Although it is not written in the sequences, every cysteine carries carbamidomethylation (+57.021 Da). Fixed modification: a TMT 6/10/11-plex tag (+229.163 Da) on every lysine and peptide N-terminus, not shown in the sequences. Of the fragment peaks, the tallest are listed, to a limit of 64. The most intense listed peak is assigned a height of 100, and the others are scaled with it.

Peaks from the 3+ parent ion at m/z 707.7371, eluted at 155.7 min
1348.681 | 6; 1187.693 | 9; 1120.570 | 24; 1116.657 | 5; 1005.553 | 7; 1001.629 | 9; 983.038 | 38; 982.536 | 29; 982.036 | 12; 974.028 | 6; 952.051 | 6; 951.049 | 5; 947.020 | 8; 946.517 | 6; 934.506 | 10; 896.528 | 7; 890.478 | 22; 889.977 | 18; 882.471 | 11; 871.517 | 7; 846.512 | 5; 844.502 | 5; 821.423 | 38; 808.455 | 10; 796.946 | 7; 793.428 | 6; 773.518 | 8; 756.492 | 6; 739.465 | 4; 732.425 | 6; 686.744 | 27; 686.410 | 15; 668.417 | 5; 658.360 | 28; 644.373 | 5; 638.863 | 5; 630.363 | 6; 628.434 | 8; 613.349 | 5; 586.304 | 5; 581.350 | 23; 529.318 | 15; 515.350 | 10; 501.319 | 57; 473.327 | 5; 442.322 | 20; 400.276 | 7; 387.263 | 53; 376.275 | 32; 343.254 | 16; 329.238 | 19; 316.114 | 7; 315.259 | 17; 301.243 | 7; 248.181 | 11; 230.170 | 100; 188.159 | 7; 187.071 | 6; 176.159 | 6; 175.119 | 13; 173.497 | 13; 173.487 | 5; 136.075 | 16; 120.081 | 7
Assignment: IGEEYIADLDQLRK
Estimated probability: 0.99
Next best: none
Modified residues: only the fixed ones | Formula: C89[13C]8H159N21[15N]2O29 | Monoisotopic mass: 2120.1883 Da | Error: +0.5 ppm | Intensity explained: 61% | Backbone bonds with an ion: 10 of 13 | Observed mass: 2120.189 Da
Peak identities:
| m/z | ion |
|---|---|
| 230.170 | tag ion |
| 501.319 | y6(2+) |
| 387.263 | y4(2+) |
| 821.423 | b5 |
| 376.275 | y1 |
| 658.360 | b4 |
| 1120.570 | b8 |
| 890.478 | y13(2+) isotope |
| 889.977 | y13(2+) |
| 315.259 | a1 |
| 343.254 | b1 |
| 136.075 | imm(Y) |
| 529.318 | b3 |
| 934.506 | b6 |
| 515.350 | y2-17 |
| 1187.693 | y8 |
| 1001.629 | y6 |
| 773.518 | y4 |
| 628.434 | y3-17 |
| 1005.553 | b7 |
| 400.276 | b2 |
| 796.946 | y11(2+) |
| 316.114 | int. GEE |
| 871.517 | y5-17 |
| 732.425 | y10(2+) |
| 756.492 | y4-17 |
| 793.428 | a5 |
| 187.071 | int. GE |
| 1348.681 | b10 |
| 630.363 | a4 |
| 1116.657 | y7 |

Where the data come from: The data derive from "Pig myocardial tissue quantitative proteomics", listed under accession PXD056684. Derived from Sus scrofa domesticus. Recorded for this sample: strain: Large White; material: myocardial tissue. The sample was digested using trypsin. The peptide ions were fragmented by HCD; the mass spectrometer was Orbitrap Fusion.